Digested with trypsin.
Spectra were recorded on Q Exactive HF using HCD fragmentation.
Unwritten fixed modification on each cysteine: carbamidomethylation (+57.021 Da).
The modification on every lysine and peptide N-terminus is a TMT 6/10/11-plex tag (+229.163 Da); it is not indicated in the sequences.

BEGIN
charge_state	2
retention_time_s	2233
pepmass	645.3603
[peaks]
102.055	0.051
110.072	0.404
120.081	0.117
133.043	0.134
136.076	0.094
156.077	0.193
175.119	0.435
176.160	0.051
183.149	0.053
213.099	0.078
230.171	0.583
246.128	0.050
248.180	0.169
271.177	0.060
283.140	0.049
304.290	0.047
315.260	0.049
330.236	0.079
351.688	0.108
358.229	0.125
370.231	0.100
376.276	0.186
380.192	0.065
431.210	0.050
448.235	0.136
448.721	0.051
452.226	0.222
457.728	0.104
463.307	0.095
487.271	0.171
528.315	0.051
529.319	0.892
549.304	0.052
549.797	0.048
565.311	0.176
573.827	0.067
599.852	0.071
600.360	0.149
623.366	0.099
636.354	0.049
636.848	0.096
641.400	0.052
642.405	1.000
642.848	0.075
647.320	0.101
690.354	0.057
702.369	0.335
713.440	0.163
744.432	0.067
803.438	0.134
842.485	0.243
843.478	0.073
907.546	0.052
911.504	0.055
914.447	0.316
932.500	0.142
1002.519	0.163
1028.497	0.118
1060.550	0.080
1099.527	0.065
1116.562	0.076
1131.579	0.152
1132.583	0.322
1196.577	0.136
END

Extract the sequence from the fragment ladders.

Taking the precursor at m/z 645.3603 with its charge of 2+, we get a neutral mass of 1288.706 Da.

Starting from water plus a proton (19.018), the y series reads from the C-terminus:
y1 175.119: +156.101 = R
y3 448.235: +273.116 = a gap consistent with C(+57.02) + L/I, or S + W
y5 690.354: +242.119 = a gap consistent with E + L/I, or N + Q
y6 803.438: +113.084 = L/I
y7 932.500: +129.062 = E
Going from the last y ion to the whole peptide (MH+): 357.21 = Q with the terminal +229.16

b ladder, starting at 1.007 for a proton, read from the N-terminus:
b1 358.229: +357.222 = Q with the terminal +229.16
b2 487.271: +129.042 = E
b3 600.360: +113.089 = L/I
b4 713.440: +113.080 = L/I
b5 842.485: +129.045 = E
b6 1002.519: +160.034 = C(+57.02)
Interval from the last b ion to the full peptide (MH+ less H2O): 269.18 = a gap consistent with L/I + R

Given the precursor mass, the b ion at 1002.519 and the y ion at 175.119 break bonds that are 113.08 apart: L/I

Result: QELLECIR, 1288.701 Da (calculated). Caveat: nothing in these steps tells L from I.

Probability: 99%
Interpreted peaks:
- tag ion, 230.171
- y1, 175.119
- b5, 842.485
- b2, 487.271
- b4, 713.440
- b6, 1002.519
- b3, 600.360
- y7, 932.500
- y3, 448.235
- y6, 803.438
- immonium C(cam), 133.043
- b1, 358.229
- p-17^2, 636.848
- a1, 330.236
- y2-17, 271.177
- y5, 690.354
- immonium E, 102.055
- y3-17, 431.210
- p-18^2, 636.354
Another precursor seems to contribute: IADLPPANPDHIGGYR, 3+, precursor 645.68. Ions: y4 452.226, b3 529.319, y5 565.311, b4 642.405, y6 702.369, b7 907.546, y8 914.447, y9 1028.497, y10 1099.527, y11 1196.577